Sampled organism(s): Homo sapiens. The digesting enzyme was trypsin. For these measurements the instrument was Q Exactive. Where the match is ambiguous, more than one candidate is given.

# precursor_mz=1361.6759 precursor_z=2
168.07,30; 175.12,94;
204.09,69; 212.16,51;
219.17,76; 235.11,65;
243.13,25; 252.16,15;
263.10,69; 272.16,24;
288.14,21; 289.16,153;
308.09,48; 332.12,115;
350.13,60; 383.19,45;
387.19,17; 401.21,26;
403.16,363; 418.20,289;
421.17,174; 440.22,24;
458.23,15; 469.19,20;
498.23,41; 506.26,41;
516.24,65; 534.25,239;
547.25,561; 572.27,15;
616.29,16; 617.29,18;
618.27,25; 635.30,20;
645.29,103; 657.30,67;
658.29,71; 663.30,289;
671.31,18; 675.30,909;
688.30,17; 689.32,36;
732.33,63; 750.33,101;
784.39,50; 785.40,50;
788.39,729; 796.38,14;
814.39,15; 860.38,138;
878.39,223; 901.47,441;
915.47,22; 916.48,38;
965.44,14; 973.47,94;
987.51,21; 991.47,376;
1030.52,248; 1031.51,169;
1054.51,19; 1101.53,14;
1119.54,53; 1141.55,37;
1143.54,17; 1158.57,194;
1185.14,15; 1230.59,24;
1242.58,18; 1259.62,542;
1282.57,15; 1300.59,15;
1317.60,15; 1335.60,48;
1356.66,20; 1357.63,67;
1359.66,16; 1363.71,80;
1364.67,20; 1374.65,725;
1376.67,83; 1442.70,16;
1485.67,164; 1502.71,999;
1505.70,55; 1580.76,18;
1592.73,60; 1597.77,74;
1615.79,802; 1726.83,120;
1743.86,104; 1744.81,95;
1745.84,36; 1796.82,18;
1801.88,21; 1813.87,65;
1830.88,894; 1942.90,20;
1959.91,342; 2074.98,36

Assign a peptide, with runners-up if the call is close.
TKDFSALESQLQDTQELLQEENR, good

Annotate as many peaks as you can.
175.12 [y1], 235.11 [int FS], 243.13 [int LE], 263.10 [int DF], 272.16 [int SAL], 289.16 [y2], 332.12 [int DFS-H2O], 350.13 [int DFS], 418.20 [y3], 421.17 [int DFSA], 458.23 [int LESQ], 547.25 [y4], 657.30 [y5-H2O], 675.30 [y5], 788.39 [y6], 901.47 [y7], 1030.52 [y8], 1141.55 [y9-NH3], 1158.57 [y9], 1242.58 [y10-NH3], 1259.62 [y10], 1374.65 [y11], 1485.67 [y12-NH3], 1502.71 [y12], 1597.77 [y13-H2O], 1615.79 [y13], 1726.83 [y14-NH3], 1743.86 [y14], 1813.87 [y15-NH3], 1830.88 [y15], 1942.90 [y16-NH3], 1959.91 [y16]

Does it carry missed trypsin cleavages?
1, C-terminal to K2.

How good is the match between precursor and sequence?
The error is +10.3 ppm, given a calculated m/z of 1361.6619.

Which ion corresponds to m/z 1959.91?
The signal at m/z 1959.91 is annotated y16: the last 16 residues (ESQLQDTQELLQEENR), charge 1+.

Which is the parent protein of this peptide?
Myosin-9 (MYH9, P35579), residues 1300 to 1322.